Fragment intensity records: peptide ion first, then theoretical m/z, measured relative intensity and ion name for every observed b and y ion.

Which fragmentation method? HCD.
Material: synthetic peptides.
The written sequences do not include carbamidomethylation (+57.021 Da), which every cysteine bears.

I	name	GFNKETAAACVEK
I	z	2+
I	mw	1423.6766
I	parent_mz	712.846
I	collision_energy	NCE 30
mass/charge,Int. (%),annotation
147.113,18,y1
205.097,20,b2
276.155,20,y2
319.140,12,b3
375.224,9,y3
445.722,1,b9++
447.235,12,b4
535.254,19,y4
553.779,28,y10++
576.278,32,b5
606.292,19,y5
610.801,34,y11++
677.325,39,b6
677.329,39,y6
748.362,39,b7
748.366,39,y7
819.400,7,b8
849.413,87,y8
890.437,13,b9
978.456,100,y9
1050.467,9,b10
1106.551,20,y10
1149.536,7,b11
1220.594,7,y11
1278.578,5,b12
$$$$

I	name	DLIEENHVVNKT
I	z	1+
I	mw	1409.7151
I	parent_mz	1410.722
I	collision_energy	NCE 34
mass/charge,Int. (%),annotation
229.118,6,b2
248.160,2,y2
342.202,10,b3
362.203,2,y3
461.272,4,y4
471.245,8,b4
560.340,4,y5
600.288,11,b5
697.399,12,y6
714.330,13,b6
811.442,7,y7
851.389,100,b7
940.485,4,y8
950.458,68,b8
1049.526,34,b9
1069.527,3,y9
1163.569,9,b10
1291.664,9,b11
1295.695,2,y11
$$$$

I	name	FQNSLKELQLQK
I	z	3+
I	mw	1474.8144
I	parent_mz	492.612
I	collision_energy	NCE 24
mass/charge,Int. (%),annotation
147.113,5,y1
275.171,1,y2
276.134,24,b2
388.255,4,y3
390.177,1,b3
424.219,1,b7++
443.771,4,y7++
477.209,1,b4
500.314,3,y8++
516.314,5,y4
543.830,9,y9++
590.293,3,b5
600.851,100,y10++
629.398,5,y5
664.880,30,y11++
758.441,9,y6
847.431,2,b7
886.536,4,y7
960.515,1,b8
1088.573,1,b9
$$$$

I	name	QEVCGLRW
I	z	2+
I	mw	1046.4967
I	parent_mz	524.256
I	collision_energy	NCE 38
mass/charge,Int. (%),annotation
205.097,6,y1
258.108,14,b2
346.171,5,y5++
357.177,4,b3
361.198,15,y2
395.705,1,y6++
422.211,39,b7++
474.282,7,y3
531.304,65,y4
691.334,100,y5
790.403,63,y6
919.445,13,y7
$$$$

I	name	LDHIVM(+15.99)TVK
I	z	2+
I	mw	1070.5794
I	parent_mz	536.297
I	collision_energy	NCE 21
mass/charge,Int. (%),annotation
147.113,7,y1
229.118,3,b2
246.181,2,y2
347.229,2,y3
366.177,20,b3
413.710,1,b7++
422.241,100,y7++
463.244,1,b8++
479.261,13,b4
479.755,21,y8++
494.264,5,y4
578.330,4,b5
593.333,23,y5
706.417,16,y6
725.365,1,b6
826.413,2,b7
843.476,4,y7
925.481,4,b8
958.503,1,y8
$$$$